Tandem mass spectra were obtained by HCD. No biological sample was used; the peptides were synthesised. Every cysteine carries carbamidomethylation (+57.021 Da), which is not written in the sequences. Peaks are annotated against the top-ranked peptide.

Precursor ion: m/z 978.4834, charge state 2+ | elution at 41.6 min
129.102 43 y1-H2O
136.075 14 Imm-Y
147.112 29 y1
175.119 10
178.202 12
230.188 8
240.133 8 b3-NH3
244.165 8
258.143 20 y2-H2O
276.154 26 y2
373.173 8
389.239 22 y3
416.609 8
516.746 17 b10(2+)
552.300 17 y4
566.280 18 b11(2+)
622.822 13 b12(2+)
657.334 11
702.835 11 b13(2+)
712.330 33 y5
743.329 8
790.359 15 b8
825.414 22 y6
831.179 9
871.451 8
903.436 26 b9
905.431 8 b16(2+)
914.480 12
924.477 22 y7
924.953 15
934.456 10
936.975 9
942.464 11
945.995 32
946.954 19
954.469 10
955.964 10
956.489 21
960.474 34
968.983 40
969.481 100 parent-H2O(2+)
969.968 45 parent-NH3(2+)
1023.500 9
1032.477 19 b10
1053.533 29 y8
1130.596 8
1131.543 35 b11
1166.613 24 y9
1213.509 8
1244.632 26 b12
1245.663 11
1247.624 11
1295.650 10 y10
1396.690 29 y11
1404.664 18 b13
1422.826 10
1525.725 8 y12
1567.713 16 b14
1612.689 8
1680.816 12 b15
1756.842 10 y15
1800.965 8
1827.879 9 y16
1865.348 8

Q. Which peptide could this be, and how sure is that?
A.
#1 KAGSSETEIEVICYIEK 99%

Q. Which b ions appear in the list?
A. b8, b9, b10, b11, b12, b13, b14, b15 and b16.